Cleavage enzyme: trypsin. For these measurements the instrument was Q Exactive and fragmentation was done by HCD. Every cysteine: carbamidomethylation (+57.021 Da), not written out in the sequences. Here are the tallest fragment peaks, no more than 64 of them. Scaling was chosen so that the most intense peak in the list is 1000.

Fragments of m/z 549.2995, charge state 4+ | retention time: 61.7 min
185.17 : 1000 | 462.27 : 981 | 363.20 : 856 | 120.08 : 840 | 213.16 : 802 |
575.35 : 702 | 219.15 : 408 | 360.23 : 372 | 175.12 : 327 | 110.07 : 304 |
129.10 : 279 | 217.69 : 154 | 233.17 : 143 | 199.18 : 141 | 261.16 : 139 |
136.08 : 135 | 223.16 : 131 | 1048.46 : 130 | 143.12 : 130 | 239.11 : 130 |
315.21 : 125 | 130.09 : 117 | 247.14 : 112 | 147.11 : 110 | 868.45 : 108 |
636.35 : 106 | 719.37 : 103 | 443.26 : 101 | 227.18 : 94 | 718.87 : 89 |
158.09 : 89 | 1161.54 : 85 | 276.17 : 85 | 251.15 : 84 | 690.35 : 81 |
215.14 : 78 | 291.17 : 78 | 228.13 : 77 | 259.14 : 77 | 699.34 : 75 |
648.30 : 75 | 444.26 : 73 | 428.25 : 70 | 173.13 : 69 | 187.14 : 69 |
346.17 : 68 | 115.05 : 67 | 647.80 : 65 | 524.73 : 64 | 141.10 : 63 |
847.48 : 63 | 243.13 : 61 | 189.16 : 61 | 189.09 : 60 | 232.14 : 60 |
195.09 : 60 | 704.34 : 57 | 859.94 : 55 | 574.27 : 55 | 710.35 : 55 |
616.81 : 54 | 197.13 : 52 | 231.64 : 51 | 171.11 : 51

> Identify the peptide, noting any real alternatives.
#1 VLFVGK[GG]GNGPHDNGIIVSTR	confident, 99%

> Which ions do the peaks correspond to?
{"110.07": "immonium H", "120.08": "immonium F", "143.12": "internal-GI-CO", "158.09": "y1-NH3", "171.11": "internal-GI", "175.12": "y1", "185.17": "a2", "189.09": "internal-ST", "199.18": "internal-II-CO", "213.16": "b2", "219.15": "internal-FV-CO", "227.18": "internal-II", "231.64": "y4²⁺", "233.17": "internal-LF-CO", "247.14": "internal-FV", "259.14": "y2-NH3", "261.16": "internal-LF", "276.17": "y2", "346.17": "y3-NH3", "360.23": "b3", "363.20": "y3", "444.26": "y4-H2O", "462.27": "y4", "575.35": "y5", "710.35": "y14-NH3²⁺", "718.87": "y14²⁺", "719.37": "y14²⁺+i", "859.94": "y16-NH3²⁺", "868.45": "y16²⁺"}

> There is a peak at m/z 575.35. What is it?
You are looking at y5 at m/z 575.35, which corresponds to the last 5 residues (IVSTR), charge 1+.

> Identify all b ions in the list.
b2 and b3.